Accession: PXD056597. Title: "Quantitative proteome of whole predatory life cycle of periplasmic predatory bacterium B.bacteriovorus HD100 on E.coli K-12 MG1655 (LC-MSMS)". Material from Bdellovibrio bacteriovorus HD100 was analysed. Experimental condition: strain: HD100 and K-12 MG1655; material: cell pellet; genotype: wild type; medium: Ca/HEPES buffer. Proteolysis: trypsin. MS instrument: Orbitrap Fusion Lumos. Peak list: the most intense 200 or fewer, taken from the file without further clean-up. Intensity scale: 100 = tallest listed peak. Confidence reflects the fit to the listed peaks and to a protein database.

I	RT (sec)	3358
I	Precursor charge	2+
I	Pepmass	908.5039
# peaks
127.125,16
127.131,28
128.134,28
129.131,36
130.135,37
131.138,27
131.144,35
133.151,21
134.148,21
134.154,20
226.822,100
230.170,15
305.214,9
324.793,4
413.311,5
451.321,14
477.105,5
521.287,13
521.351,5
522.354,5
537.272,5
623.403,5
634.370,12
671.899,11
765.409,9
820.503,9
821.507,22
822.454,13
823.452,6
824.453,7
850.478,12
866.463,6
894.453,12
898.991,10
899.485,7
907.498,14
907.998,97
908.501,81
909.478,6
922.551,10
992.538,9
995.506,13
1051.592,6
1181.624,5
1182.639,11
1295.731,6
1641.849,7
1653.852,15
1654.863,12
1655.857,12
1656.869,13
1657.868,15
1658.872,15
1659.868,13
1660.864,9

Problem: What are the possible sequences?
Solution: (+304.21)-SEIMETPTTAK(+304.21)
Confidence: 99%

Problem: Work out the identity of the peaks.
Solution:
reporter: 127.13
reporter: 127.13
reporter: 128.13
reporter: 129.13
reporter: 130.14
reporter: 131.14
reporter: 131.14
reporter: 133.15
reporter: 134.15
reporter: 134.15
intact tag: 305.21
y1: 451.32
b2: 521.29
y3: 623.40
b3: 634.37
b4: 765.41
y5: 821.51
a5: 866.46
b5: 894.45
precursor^2: 908.50
y6: 922.55
b6: 995.51
y7: 1051.59
y8: 1182.64
y9: 1295.73

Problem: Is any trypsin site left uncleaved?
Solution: No missed cleavages.